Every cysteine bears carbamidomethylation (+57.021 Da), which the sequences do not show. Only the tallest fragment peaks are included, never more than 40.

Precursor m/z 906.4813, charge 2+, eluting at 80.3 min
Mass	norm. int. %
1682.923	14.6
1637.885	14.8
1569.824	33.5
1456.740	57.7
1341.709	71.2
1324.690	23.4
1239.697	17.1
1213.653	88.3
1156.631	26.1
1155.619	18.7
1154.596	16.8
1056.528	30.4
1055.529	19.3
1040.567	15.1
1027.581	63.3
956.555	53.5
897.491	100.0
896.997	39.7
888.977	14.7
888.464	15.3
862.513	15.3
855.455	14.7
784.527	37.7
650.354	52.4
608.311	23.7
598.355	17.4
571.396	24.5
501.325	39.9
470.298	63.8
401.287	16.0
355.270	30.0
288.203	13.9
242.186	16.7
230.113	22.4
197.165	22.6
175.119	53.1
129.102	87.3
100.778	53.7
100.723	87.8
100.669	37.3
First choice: VIGQDEAIEAVADAVRR
Chance of being right: 60%
Also possible: anything else (40%)
Neutral mass: 1810.948 Da
Assignments:
* 897.49 = p-H2O²⁺
* 175.12 = y1
* 650.35 = y12²⁺
* 501.33 = y4
* 242.19 = a3
Probably co-isolated: KLLDQGEAGDNVGLLLR, 2+, precursor 906.00. Ions: y2 288.20, b3 355.27, y3 401.29, b4 470.30, y5 571.40, b5 598.36, b8 855.46, y9 956.56, y11 1156.63, y12 1213.65, y13 1341.71, y14 1456.74, y15 1569.82

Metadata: Digestion: trypsin. Acquisition: HCD on Orbitrap Exploris 480.